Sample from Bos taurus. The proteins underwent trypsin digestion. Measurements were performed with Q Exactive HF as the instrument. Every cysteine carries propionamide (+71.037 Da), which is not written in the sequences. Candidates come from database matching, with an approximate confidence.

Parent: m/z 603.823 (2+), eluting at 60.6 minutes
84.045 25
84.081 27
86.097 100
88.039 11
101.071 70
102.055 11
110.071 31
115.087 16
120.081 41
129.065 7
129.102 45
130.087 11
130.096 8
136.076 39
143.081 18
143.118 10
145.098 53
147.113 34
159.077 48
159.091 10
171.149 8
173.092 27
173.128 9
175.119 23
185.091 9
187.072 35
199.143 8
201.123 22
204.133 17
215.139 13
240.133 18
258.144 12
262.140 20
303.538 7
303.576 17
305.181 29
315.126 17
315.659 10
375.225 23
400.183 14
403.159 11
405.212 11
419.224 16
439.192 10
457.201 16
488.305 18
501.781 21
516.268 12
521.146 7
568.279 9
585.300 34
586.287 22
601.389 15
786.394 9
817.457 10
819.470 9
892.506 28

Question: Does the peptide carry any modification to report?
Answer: Modifications to report: none.

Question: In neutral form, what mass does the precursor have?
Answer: Using (m/z − 1.00728) × 2, the mass is 1205.631 Da.

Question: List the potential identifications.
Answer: {"DAQYQLLLDK": 0.99}

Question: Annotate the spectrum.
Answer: y1 147.113 | y2 262.140 | y3 375.225 | y4 488.305 | y5 601.389 | y7 892.506 | b2 187.072 | b3 315.126 | y1-H2O 129.102 | y1-NH3 130.087 | y8-H2O^2 501.781 | a1 88.039 | a2 159.077 | internal-YQL 405.212 | imm. Q-NH3 84.045 | imm. K-NH3 84.081 | imm. L/I 86.097 | imm. Q 101.071 | imm. Y 136.076

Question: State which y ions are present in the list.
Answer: y1, y2, y3, y4, y5 and y7.

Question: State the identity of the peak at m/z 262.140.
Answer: m/z 262.140 is due to y2, that is, the last 2 residues (DK), charge 1+.

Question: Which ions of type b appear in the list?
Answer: b2 and b3.